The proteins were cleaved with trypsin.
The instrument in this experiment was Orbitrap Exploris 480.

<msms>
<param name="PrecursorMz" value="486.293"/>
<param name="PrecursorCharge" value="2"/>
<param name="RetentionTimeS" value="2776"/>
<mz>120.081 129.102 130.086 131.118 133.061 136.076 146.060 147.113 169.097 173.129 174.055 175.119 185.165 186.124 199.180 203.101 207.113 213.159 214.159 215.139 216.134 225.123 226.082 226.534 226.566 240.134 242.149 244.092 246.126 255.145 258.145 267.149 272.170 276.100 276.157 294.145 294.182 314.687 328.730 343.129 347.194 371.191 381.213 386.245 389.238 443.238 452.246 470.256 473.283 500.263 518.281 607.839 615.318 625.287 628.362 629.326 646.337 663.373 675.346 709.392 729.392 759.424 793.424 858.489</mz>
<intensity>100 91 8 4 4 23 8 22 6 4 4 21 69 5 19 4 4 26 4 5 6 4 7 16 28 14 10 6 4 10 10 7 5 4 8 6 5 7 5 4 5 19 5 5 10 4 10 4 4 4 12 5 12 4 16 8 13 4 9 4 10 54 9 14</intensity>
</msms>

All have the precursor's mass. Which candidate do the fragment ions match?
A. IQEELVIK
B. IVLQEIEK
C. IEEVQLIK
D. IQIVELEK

Candidate B.

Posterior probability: 0.99
Annotated peaks: y1-18 (129.102); y1-17 (130.086); y1 (147.113); a2 (185.165); b2 (213.159); y2-18 (258.145); y2 (276.157); internal-LQE (371.191); y3 (389.238); y4 (518.281); y5 (646.337); y6 (759.424); y7 (858.489)